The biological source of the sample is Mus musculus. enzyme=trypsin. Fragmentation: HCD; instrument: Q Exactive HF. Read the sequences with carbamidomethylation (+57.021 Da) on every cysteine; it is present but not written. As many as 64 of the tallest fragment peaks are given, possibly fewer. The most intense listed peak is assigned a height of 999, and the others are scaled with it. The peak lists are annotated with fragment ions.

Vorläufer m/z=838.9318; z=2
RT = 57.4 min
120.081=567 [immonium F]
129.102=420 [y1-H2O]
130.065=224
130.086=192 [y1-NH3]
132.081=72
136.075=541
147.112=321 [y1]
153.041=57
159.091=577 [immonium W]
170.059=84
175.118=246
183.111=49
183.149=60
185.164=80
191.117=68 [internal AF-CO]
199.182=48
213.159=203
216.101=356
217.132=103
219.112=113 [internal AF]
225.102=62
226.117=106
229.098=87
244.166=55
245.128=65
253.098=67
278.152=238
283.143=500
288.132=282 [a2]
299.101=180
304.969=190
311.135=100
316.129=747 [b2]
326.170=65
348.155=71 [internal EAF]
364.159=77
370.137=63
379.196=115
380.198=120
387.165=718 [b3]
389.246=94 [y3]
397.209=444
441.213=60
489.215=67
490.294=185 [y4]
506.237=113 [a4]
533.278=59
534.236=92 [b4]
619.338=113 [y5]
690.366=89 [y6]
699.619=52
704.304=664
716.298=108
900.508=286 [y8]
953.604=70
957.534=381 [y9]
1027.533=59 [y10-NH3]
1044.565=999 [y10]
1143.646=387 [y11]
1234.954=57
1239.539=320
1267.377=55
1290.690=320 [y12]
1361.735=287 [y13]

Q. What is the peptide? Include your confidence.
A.
#1 WEAFVSGPLAETNKK (almost certain)

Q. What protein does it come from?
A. Serine/threonine-protein phosphatase 6 regulatory subunit 1 (Ppp6r1, Q7TSI3), residues 502 to 516.

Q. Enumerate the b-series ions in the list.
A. b2, b3 and b4.

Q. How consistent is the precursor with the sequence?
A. Theoretical m/z = 838.9358, thus error = -4.7 ppm.